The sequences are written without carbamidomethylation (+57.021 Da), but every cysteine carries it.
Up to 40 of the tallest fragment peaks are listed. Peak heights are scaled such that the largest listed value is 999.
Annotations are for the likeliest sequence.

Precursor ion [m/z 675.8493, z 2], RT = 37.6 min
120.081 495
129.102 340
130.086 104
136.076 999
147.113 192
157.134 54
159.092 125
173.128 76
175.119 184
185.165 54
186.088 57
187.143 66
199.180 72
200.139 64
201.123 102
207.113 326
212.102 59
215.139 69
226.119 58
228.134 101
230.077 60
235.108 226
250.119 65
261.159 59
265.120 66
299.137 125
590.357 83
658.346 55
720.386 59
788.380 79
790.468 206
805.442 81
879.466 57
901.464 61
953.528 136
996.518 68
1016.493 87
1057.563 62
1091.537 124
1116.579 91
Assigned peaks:
129.102: y1-H2O+
130.086: y1-NH3+
136.076: imm Y
147.113: y1+
187.143: internal IT-CO
200.139: y2-H2O+
201.123: y2-NH3+
207.113: a2+
215.139: internal IT
235.108: b2+
590.357: y6+
790.468: y8+
953.528: y9+
1116.579: y10+
Top candidate: AYYYSITASLAK
Estimated probability: 90%
Close rivals: none close
PTMs: none | Theoretical neutral mass: 1349.6867 Da | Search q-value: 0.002 | Stretches of unproven order: A1-Y2, S5-I6, T7-A11

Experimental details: Digestion protease: trypsin. Instrument: Q Exactive HF, HCD.